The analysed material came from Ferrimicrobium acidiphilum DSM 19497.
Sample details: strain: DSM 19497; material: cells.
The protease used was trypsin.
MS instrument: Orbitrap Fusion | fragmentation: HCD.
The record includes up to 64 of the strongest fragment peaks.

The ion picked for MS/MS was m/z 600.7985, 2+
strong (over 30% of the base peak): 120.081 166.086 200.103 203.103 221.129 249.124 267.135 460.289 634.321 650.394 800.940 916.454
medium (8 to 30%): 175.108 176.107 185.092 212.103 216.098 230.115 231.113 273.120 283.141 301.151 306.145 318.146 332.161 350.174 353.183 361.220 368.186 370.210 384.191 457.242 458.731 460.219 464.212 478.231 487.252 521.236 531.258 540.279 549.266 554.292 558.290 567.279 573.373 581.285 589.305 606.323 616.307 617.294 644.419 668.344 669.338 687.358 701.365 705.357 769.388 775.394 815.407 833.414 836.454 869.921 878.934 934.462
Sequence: FTSQGLAQTTF
How sure: secure
Mods: none; Formula: C54H81N13O18; Monoisotopic mass: 1199.5823 Da; Bond coverage: 8 of 10; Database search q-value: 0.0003; Measured neutral mass: 1199.582 Da
Peak labels: 166.086 -> y1 | 267.135 -> y2 | 368.186 -> y3 | 567.279 -> y5 | 249.124 -> b2 | 464.212 -> b4 | 521.236 -> b5 | 634.321 -> b6 | 705.357 -> b7 | 833.414 -> b8 | 934.462 -> b9 | 350.174 -> y3-18 | 478.231 -> y4-18 | 549.266 -> y5-18 | 231.113 -> b2-18 | 318.146 -> b3-18 | 616.307 -> b6-18 | 617.294 -> b6-17 | 815.407 -> b8-18 | 916.454 -> b9-18 | 221.129 -> a2 | 606.323 -> a6 | 175.108 -> internal TT-28 | 185.092 -> internal TT-18 | 200.103 -> internal AQ | 203.103 -> internal TT | 212.103 -> internal QT-18 | 216.098 -> internal SQ | 230.115 -> internal QT | 273.120 -> internal SQG | 283.141 -> internal AQT-18 | 301.151 -> internal AQT | 370.210 -> internal QGLA | 120.081 -> imm(F)